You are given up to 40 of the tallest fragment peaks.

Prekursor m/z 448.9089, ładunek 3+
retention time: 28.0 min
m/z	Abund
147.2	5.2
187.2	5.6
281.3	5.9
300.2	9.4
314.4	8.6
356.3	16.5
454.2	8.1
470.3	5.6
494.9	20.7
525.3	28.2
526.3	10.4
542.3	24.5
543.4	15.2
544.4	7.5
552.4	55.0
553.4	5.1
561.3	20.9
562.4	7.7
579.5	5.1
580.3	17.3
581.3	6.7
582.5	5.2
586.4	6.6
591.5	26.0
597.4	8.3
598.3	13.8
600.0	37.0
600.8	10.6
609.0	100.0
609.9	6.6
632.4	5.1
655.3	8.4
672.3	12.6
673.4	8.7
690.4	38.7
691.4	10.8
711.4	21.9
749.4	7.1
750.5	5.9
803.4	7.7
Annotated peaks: 147.2 [y1 +K], 561.3 [y4 +K(cam)ND], 281.3 [y4²⁺], 690.4 [y5 +E], 803.4 [y6 +L], 494.9 [y8²⁺ +NA], 552.4 [y9²⁺ +D], 609.0 [y10²⁺ +I], 655.3 [b6], 600.0 [b10²⁺], 454.2 [b4-NH3], 542.3 [b5 or b9²⁺], 562.4 [y4 iso1], 691.4 [y5 iso1]
Best hit: KIDNALEK(cam)NDK
Probability: 65%
Close rivals: KIDNALEKND(cam)K [5%]
Positional isomers that this scan does not fully resolve.

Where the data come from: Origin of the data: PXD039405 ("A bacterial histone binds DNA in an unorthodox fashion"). Sample conditions: organism: Bdellovibrio bacteriovorus; material: cells; extract: sucrose gradient top fraction (soluble cytosolic proteins); method: LTQ Orbitrap Velos, CID, 120 min stepped gradient. Digestion: trypsin. Frag. method: CID. MS2 resolution: low (0.5 m/z tolerance).